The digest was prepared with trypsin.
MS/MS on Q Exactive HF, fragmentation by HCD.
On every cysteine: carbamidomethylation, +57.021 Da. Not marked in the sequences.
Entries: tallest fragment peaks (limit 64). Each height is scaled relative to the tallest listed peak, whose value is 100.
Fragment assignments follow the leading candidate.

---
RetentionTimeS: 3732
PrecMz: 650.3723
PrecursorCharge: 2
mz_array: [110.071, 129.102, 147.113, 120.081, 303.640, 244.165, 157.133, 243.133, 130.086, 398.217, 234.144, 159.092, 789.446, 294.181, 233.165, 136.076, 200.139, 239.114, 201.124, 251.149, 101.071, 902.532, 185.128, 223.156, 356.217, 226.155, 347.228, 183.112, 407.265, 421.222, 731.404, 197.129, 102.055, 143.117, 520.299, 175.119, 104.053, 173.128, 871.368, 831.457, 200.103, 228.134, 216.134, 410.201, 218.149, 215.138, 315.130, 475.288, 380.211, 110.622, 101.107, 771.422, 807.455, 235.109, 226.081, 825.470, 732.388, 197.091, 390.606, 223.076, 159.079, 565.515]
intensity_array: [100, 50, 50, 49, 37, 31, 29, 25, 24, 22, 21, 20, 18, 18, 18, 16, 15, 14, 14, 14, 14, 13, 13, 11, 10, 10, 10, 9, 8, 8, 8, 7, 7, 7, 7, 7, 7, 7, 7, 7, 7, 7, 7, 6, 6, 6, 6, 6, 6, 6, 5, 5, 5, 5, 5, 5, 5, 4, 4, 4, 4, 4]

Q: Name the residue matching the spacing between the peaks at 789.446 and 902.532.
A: The gap amounts to 113.086; the matching residue is leucine or isoleucine (L/I) at residue mass 113.084.

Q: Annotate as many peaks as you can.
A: y(1) +K (147.113) | y(2) +S (234.144) | y(3) +L (347.228) | y(4) +Q (475.288) | y(7) +NTV (789.446) | y(8) +L (902.532) | y(9)(2+) +H (520.299) | b(3) +FLH (398.217) | b(7) (825.470) | y(1)-18 (129.102) | y(1)-17 (130.086) | y(2)-18 (216.134) | b(3)-18 (380.211) | b(7)-18 (807.455) | a(2) (233.165) | int TV-28 (173.128) | int TV-18 (183.112) | int LN-28 (200.139) | int TV (201.124) | int LH-28 (223.156) | int LN (228.134) | int LH (251.149) | Q immonium (101.071) | K immonium (101.107) | H immonium (110.071) | F immonium (120.081)

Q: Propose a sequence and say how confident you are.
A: FLHLNTVQLSK
Assignment confidence: 99%

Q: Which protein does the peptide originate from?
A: GPI ethanolamine phosphate transferase 2, catalytic subunit (PIGG, Q5H8A4, Homo sapiens), residues 350 to 360.

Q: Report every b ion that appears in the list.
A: b3 and b7.

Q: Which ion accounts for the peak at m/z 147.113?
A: Ion y(1) is the peak at m/z 147.113: the last residue (K), charge 1+.